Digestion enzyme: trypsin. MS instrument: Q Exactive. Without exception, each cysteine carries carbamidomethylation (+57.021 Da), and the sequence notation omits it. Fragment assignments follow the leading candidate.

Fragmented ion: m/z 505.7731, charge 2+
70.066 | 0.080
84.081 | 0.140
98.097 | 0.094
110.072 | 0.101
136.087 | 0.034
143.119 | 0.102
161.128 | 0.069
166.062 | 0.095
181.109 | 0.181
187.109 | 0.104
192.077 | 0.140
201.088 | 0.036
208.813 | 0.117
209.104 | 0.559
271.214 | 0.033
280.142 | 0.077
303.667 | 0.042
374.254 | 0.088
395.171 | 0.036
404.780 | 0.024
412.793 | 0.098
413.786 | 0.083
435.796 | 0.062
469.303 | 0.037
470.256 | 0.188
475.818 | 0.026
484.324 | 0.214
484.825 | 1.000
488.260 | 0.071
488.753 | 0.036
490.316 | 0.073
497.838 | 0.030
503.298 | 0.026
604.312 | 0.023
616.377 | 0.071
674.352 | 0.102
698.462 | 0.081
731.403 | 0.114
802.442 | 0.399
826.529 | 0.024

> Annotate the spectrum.
y3 at 374.254, y4 at 503.298, y5 at 616.377, y6 at 731.403, y7 at 802.442, y8(2+) at 470.256, b2 at 209.104, b3 at 280.142, b4 at 395.171, a2 at 181.109, Imm-K-NH3 at 84.081, Imm-H at 110.072

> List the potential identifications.
AHADLEARK, near certain

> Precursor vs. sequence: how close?
A theoretical m/z of 505.7725 puts the error at +1.1 ppm.

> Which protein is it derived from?
Zinc-binding dehydrogenase family protein (DM43_5103, A0AA88Z5M4, Burkholderia cepacia), residues 307 to 315 (shared; other genes: 13).